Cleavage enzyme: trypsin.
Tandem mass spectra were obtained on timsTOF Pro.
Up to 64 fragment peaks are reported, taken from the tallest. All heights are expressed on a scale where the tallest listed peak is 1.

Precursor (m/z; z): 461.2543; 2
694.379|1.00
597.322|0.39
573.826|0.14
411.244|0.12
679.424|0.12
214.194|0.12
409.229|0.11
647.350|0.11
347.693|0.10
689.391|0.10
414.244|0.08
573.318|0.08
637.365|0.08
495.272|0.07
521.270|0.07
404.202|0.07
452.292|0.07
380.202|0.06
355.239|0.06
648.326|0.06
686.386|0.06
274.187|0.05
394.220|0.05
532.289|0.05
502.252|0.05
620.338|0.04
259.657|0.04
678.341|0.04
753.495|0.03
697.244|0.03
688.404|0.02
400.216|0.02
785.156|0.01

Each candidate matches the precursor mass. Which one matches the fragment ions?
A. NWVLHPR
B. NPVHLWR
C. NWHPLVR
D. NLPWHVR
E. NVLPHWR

NLPWHVR, labeled D.

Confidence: 99%
Peaks accounted for: y2 = 274.187 | y5²⁺ = 347.693 | y3-NH3 = 394.220 | y3 = 411.244 | y4 = 597.322 | b5 = 648.326 | y5 = 694.379